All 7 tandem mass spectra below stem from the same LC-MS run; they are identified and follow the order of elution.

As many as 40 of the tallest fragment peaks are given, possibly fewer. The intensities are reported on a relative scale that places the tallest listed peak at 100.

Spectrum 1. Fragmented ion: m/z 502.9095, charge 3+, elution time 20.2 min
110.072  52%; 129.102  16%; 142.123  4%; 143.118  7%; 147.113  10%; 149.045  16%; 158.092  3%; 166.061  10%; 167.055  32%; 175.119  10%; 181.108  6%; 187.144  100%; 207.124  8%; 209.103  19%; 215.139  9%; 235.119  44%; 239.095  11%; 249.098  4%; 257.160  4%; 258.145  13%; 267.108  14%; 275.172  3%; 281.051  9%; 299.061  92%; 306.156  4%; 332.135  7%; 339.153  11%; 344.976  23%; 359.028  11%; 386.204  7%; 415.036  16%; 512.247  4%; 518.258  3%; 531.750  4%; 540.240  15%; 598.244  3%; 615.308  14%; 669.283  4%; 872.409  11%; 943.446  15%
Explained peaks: 187.144 [a2], 110.072 [immonium H], 129.102 [y1-H2O], 943.446 [y8], 258.145 [y2-NH3], 872.409 [y7], 147.113 [y1], 215.139 [b2], 386.204 [y3-H2O], 306.156 [internal-PHA], 257.160 [y2-H2O], 531.750 [y9-H2O^2], 275.172 [y2]
Candidate peptides: {"TLDPHATTEHEQK": "90%"}
Modifications: none
Bonds covered: 5 of 12
Neutral mass: 1505.707 Da
Stretches of unproven order: T1-L2, D3-H5, T7-E11

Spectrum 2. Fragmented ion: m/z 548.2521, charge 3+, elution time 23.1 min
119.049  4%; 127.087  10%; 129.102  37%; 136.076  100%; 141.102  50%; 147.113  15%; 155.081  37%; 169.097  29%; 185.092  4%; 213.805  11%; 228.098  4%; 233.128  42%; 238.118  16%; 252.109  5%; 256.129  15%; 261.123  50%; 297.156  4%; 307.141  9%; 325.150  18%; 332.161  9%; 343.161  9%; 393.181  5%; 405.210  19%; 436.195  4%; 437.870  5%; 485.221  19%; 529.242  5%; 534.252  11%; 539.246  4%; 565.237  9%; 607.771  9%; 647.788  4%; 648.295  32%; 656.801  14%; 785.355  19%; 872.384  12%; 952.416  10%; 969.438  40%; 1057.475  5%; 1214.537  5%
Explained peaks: 136.076 [immonium Y], 261.123 [b2], 141.102 [internal-PA-CO], 233.128 [a2], 969.438 [y9], 129.102 [y1-H2O], 155.081 [internal-PG], 648.295 [y6], 169.097 [internal-PA], 405.210 [y4], 785.355 [y7], 485.221 [y9^2], 238.118 [internal-PGT-H2O], 147.113 [y1], 256.129 [internal-PGT], 872.384 [y8], 534.252 [y5], 127.087 [internal-PG-CO], 952.416 [y9-NH3], 343.161 [internal-PGTS], 332.161 [b3], 565.237 [internal-PSHNE], 607.771 [y12^2], 1214.537 [y12], 393.181 [y7^2], 252.109 [internal-HN], 437.870 [y13^3], 185.092 [internal-SP], 436.195 [internal-PSHN], 647.788 [y13-NH3^2]
Candidate peptides: {"YPAPGTSPSHNEGNSK": "99%"}
Modifications: none
Bonds covered: 10 of 15
Neutral mass: 1641.734 Da
Stretches of unproven order: Y1-P2, G5-S7, G13-S15

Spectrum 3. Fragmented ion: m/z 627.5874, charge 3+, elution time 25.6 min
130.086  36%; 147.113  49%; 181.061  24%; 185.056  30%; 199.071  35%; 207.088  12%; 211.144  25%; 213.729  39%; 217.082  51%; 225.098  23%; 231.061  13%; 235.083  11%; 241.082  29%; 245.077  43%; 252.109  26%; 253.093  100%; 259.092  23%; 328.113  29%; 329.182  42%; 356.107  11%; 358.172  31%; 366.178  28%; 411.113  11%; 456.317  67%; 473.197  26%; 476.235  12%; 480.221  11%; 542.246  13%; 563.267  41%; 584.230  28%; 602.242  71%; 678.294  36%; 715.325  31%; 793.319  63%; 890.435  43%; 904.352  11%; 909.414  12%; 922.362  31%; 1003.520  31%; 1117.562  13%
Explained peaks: 602.242 [b6], 793.319 [y7], 217.082 [internal-SE], 147.113 [y1], 245.077 [internal-DE], 329.182 [y3-H2O], 563.267 [y5], 678.294 [y6], 130.086 [y1-NH3], 199.071 [internal-SE-H2O], 715.325 [b7], 922.362 [y8], 358.172 [b4], 241.082 [internal-EE-H2O], 584.230 [b6-H2O], 473.197 [b5], 259.092 [internal-EE], 231.061 [internal-DD], 476.235 [y4], 904.352 [y8-H2O]
Candidate peptides: {"GGKDDEIDEEDDSEEAK": "99%"}
Modifications: none
Bonds covered: 10 of 16
Neutral mass: 1879.740 Da
Stretches of unproven order: G1-D4, D8-E9, E14-A16

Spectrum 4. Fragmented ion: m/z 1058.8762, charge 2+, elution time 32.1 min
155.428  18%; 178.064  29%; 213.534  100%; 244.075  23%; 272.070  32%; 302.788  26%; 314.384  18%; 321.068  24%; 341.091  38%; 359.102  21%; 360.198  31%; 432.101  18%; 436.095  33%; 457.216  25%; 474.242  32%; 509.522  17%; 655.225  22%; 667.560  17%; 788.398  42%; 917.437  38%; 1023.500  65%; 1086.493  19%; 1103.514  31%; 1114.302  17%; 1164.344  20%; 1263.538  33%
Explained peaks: 788.398 [y7], 917.437 [y8], 1263.538 [y11], 436.095 [internal-C(cam)C(cam)D], 272.070 [b2-H2O], 474.242 [y4], 1103.514 [y10], 360.198 [y3], 457.216 [y4-NH3], 1086.493 [y10-NH3], 432.101 [b3-H2O]
Candidate peptides: {"EC(cam)C(cam)C(cam)DEC(cam)GEESNLNANR": "90%"}
Modifications: carbamidomethylation on C2, carbamidomethylation on C3, carbamidomethylation on C4 and carbamidomethylation on C7
Bonds covered: 6 of 16
Neutral mass: 2115.738 Da
Stretches of unproven order: E1-E6, G8-E9, S11-L13, A15-R17

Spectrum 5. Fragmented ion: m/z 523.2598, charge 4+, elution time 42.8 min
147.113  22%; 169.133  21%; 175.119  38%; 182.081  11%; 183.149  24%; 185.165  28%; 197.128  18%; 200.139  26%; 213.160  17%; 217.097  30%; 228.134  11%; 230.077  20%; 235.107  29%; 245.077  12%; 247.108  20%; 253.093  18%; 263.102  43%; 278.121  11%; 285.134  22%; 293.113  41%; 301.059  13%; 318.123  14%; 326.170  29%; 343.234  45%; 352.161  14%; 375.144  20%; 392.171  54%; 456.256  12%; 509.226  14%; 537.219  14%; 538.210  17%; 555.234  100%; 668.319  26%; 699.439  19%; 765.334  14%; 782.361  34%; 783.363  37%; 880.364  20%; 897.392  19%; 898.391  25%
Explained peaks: 343.234 [y3], 147.113 [y1], 285.134 [b2], 880.364 [b7], 699.439 [y6], 537.219 [b4], 509.226 [a4]
Candidate peptides: {"FHDHVDEDGEPIDIKPVK": "90%"}
Modifications: none
Bonds covered: 6 of 17
Neutral mass: 2089.010 Da
Stretches of unproven order: F1-H2, D3-H4, V5-E7, D8-I12, D13-K15, P16-V17

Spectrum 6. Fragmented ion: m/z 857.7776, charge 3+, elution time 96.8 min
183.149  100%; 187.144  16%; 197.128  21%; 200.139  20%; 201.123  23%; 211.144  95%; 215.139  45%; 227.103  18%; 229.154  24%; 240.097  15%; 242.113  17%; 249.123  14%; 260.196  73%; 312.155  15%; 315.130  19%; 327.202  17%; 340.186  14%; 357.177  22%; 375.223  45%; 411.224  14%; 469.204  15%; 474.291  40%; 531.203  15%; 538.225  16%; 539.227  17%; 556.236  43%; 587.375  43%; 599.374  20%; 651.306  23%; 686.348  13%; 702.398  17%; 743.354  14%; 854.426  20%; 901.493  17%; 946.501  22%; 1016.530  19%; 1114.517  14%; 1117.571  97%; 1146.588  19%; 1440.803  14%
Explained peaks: 183.149 [internal-PL-CO], 1117.571 [y10], 211.144 [internal-PL], 260.196 [y2], 375.223 [y3], 215.139 [internal-IT], 556.236 [b6-NH3], 587.375 [y5], 474.291 [y4], 201.123 [internal-SL], 357.177 [internal-QDL], 197.128 [internal-IT-H2O], 200.139 [a2], 315.130 [internal-DAQ], 1016.530 [y9], 702.398 [y6], 901.493 [y8], 187.144 [internal-IT-CO], 469.204 [b5-NH3], 1440.803 [y13], 686.348 [b7]
Candidate peptides: {"QVGSNSLSTEQPLITDAQDLVDLK": "90%"}
Modifications: none
Bonds covered: 10 of 23
Neutral mass: 2570.311 Da
Stretches of unproven order: Q1-L7, S8-Q11, P12-I14, A17-Q18, L23-K24

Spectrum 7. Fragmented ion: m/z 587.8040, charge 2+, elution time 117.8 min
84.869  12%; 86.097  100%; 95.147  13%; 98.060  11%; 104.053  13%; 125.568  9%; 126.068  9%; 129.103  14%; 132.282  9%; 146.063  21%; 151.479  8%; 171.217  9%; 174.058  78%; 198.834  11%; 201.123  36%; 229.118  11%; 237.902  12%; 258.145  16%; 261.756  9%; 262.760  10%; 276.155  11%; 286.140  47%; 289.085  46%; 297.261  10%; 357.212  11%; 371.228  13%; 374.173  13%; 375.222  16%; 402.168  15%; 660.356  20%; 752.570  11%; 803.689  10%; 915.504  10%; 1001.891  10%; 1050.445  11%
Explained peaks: 86.097 [immonium L/I], 174.058 [b1], 286.140 [internal-LGD], 289.085 [b2], 201.123 [internal-DL-CO], 146.063 [a1], 660.356 [y6], 258.145 [y2-H2O], 375.222 [y3], 402.168 [b3], 129.103 [y1-H2O], 104.053 [immonium M], 374.173 [a3], 276.155 [y2], 357.212 [y3-H2O], 229.118 [internal-DL]
Candidate peptides: {"(ac)-MDLLGDIVEK": "99%"}
Modifications: acetylation on the N-terminus
Bonds covered: 6 of 9
Neutral mass: 1173.593 Da
Stretches of unproven order: G5-I7, E9-K10

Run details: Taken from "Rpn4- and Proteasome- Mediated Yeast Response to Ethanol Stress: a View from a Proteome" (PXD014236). The sample is from Saccharomyces cerevisiae. Cells lysed by sonication in ProteaseMAX, reduced, alkylated, trypsin digested, desalted on Oasis HLB. Nano LC C18 (120 min gradient) on Q Exactive HF, DDA top 15. Recorded for this sample: medium: YPD. The digesting enzyme was trypsin. Acquisition instrument: Q Exactive HF.